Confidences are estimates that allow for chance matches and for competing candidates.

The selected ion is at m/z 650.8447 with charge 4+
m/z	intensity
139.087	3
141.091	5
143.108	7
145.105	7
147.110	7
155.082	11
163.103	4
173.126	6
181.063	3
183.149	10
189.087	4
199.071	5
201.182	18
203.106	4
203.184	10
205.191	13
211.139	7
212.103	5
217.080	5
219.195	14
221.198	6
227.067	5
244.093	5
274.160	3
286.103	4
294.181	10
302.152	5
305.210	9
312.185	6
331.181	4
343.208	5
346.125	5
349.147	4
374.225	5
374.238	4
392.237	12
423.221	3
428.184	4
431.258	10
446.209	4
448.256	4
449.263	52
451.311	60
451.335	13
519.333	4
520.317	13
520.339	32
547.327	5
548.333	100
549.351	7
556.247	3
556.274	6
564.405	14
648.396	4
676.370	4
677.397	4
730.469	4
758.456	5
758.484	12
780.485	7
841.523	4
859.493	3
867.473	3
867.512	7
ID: (+304.21)-SGVPLTEDQGSGPGFSESIK(+304.21)
Chance of being right: 90%
Modified residues: an iTRAQ 8-plex tag on the N-terminus and an iTRAQ 8-plex tag on K20
Error: -3.6 ppm
Explained intensity: 53%
Bond coverage: 7 of 19
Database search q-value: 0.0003
From protein: PDZ domain-containing protein (SYNPO2, A0ABI7XM53)
Protein positions: 138-157
Organism: Felis catus
Order taken from the database: S1-G2, P4-L5, T6-F15, E17-S18
Fragment ions: 548.33 b3, 451.31 y1, 449.26 b2, 520.34 a3, 564.41 y2, 758.48 b5, 155.08 internal GP, 431.26 b2-H2O, 867.51 y5, 780.49 y4, 346.13 internal TED, 244.09 internal DQ, 302.15 internal PGF, 212.10 internal GPG, 676.37 y11-H2O 2+, 841.52 b6-H2O

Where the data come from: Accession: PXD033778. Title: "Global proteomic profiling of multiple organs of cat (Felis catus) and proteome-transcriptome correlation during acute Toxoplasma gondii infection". The sample was obtained from Felis catus. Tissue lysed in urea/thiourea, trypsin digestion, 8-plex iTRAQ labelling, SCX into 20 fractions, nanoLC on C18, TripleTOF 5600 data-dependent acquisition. Sample conditions: time: 7 days post-infection. Peptides were generated by digestion with trypsin. Spectra from TripleTOF 5600.